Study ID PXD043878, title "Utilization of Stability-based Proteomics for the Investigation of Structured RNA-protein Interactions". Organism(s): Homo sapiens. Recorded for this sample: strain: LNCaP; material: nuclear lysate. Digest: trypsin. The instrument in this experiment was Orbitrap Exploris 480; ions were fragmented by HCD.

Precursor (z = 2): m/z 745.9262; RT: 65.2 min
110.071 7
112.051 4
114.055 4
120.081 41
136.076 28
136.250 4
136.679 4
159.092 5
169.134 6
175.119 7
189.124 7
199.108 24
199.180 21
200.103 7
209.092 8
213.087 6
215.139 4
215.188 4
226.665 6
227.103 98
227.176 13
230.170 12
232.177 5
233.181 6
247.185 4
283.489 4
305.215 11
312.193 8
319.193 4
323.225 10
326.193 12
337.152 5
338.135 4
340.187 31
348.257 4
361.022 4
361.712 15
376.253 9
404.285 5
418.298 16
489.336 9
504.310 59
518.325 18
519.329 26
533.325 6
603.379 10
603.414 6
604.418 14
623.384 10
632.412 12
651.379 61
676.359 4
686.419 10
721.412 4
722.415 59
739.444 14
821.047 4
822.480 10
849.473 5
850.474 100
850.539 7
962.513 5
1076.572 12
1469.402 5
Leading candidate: (+304.21)-AQFAQPEILIG
Match confidence: 99%
PTMs: a TMTpro tag on the N-terminus | Calculated monoisotopic mass: 1489.8465 Da | Backbone bonds with an ion: 7 of 10 | Protein: Enoyl-CoA hydratase, mitochondrial (ECHS1, P30084) | Location: 158-168 | Precursor neutral mass: 1489.838 Da | Cleavage: one end was not made by the enzyme | Order not shown by the fragments: P6-E7, I10-G11
Fragment ions: [(120.081, "F immonium"), (189.124, "y2"), (305.215, "tag ion"), (340.187, "internal-PEI"), (348.257, "a1"), (376.253, "b1"), (504.310, "b2"), (623.384, "a3"), (651.379, "b3"), (722.415, "b4"), (822.480, "y8-H2O"), (850.474, "b5"), (1076.572, "b7")]